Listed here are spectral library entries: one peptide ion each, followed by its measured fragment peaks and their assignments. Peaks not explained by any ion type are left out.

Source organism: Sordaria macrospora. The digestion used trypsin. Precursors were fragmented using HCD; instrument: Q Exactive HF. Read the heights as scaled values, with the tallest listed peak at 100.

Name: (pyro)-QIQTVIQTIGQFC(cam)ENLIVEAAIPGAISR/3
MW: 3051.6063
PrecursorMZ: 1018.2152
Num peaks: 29
225.123 3 b2+
226.119 3 PGA internal
242.151 2 IQ internal
262.150 2 y2+
325.188 3 a3+
341.218 2 VIQ internal
343.196 3 IQT internal
353.182 17 b3+
375.233 3 y3+
436.220 69 b4-H2O+
454.231 24 b4+
503.294 2 y5+
525.300 3 a5+
535.289 68 b5-H2O+
553.299 36 b5+
583.319 3 y6-NH3+
600.348 100 y6+
666.383 19 b6+
713.432 26 y7+
784.468 28 y8+
855.503 20 y9+
877.478 13 b8-H2O+
895.484 4 b8+
966.536 2 y10-H2O+
984.550 30 y10+
990.557 9 b9-H2O+
1083.615 45 y11+
1196.695 19 y12+
1309.771 3 y13+
Confidence: 0.99